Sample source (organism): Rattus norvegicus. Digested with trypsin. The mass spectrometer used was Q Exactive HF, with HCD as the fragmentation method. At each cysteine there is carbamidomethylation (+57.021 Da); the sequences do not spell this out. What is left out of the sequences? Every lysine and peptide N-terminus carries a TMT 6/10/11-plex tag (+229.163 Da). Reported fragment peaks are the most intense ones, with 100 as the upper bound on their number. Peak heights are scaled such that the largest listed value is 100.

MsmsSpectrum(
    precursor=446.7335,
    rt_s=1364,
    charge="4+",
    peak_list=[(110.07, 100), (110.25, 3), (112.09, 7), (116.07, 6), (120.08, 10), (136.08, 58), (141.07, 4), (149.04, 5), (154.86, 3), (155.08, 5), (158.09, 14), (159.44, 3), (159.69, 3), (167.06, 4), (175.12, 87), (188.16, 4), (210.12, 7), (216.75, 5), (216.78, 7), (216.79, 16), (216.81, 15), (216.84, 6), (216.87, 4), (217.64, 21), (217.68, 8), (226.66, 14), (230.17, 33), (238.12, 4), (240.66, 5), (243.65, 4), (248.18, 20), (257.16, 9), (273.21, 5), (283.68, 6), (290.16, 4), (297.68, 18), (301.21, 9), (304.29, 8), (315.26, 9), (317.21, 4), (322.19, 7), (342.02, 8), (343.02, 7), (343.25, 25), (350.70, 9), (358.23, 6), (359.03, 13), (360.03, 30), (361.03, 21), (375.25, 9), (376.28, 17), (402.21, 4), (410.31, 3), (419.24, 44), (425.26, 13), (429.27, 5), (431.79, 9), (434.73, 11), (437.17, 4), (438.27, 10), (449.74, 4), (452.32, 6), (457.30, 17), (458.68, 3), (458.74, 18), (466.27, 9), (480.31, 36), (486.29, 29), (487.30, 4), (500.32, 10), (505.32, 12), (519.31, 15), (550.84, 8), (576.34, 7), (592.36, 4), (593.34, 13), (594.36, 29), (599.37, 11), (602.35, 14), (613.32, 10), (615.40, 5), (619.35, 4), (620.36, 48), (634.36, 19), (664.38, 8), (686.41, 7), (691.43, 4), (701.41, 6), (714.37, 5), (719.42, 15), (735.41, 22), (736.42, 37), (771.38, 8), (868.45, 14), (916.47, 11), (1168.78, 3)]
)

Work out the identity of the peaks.
175.12 = y1, 322.19 = y2, 419.24 = y3, 210.12 = y3^2+, 613.32 = y5, 714.37 = y6, 771.38 = y7, 868.45 = y8, 434.73 = y8^2+, 343.25 = b1, 480.31 = b2, 240.66 = b2^2+, 350.70 = b4^2+, 916.47 = b6, 458.74 = b6^2+, 158.09 = y1-NH3, 402.21 = y3-NH3, 449.74 = b6-H2O^2+, 315.26 = a1, 452.32 = a2, 437.17 = YGTD internal, 110.07 = imm(H), 112.09 = imm(R-NH3), 120.08 = imm(F), 136.08 = imm(Y), 230.17 = tag ion

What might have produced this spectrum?
LHYGTDPGTGHPFR
Confidence in the match: very high

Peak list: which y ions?
y1, y2, y3, y5, y6, y7 and y8.

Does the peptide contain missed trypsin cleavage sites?
None present.

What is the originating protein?
FAD synthase (rCG_62600, A6J6F7), residues 132 to 145; it is shared, with other genes numbering 1.

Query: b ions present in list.
b1, b2, b4 and b6.